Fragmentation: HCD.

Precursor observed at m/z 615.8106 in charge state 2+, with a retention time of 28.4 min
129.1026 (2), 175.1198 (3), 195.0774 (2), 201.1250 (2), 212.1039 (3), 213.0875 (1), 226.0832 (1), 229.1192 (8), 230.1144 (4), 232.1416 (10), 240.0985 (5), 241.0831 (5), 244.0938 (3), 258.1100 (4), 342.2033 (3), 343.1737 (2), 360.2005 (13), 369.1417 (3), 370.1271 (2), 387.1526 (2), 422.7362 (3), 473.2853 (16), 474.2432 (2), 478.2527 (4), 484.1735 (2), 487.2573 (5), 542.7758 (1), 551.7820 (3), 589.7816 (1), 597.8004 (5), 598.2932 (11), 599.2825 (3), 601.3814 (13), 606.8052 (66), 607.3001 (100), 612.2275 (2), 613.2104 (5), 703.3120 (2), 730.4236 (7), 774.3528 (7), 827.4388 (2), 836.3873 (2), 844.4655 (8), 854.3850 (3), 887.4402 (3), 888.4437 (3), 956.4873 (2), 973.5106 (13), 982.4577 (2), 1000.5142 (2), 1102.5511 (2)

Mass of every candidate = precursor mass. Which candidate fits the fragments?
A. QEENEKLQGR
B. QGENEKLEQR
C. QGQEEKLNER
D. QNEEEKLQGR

Candidate A, QEENEKLQGR. Tally of matched b and y ions: 14 for A, 3 for B, 3 for C and 8 for D.

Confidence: almost certain, 99%
Peak annotations:
y1: 175.1198
internal EN-H2O: 226.0832
a2: 230.1144
y2: 232.1416
b2-H2O: 240.0985
b2-NH3: 241.0831
internal EN: 244.0938
b2: 258.1100
y3-NH3: 343.1737
y3: 360.2005
b3-H2O: 369.1417
b3-NH3: 370.1271
b3: 387.1526
y7^2+: 422.7362
y4: 473.2853
y8-H2O^2+: 478.2527
b4-NH3: 484.1735
y8^2+: 487.2573
y9-H2O^2+: 542.7758
y9^2+: 551.7820
y5: 601.3814
parent-H2O^2+: 606.8052
parent-NH3^2+: 607.3001
b5-H2O: 612.2275
b5-NH3: 613.2104
y6: 730.4236
y7-NH3: 827.4388
y7: 844.4655
b7-NH3: 854.3850
y8-NH3: 956.4873
y8: 973.5106
b8-NH3: 982.4577
y9: 1102.5511